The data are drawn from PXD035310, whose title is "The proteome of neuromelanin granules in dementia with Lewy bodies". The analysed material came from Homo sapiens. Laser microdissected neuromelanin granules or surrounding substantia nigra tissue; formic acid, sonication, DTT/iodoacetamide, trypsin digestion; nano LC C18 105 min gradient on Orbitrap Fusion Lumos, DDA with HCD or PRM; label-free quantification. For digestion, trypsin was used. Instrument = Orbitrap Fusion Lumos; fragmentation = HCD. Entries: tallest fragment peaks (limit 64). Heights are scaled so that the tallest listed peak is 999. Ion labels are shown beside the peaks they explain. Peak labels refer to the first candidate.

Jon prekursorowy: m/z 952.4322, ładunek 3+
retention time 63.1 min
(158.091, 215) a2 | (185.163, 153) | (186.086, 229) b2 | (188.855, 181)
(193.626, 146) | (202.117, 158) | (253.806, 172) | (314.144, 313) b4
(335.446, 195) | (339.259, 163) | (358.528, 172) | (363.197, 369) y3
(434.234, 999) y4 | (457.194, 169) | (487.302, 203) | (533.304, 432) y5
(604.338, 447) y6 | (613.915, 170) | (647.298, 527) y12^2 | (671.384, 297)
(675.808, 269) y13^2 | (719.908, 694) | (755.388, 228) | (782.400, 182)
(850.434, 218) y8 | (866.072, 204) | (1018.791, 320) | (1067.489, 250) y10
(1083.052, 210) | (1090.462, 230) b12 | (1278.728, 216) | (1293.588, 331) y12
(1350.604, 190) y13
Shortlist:
  [Carbamidomethyl]-GAGAASSTDSLDTLSNGPEGC[Carbamidomethyl]M[Oxidation]VAVATSR (prob. 35%)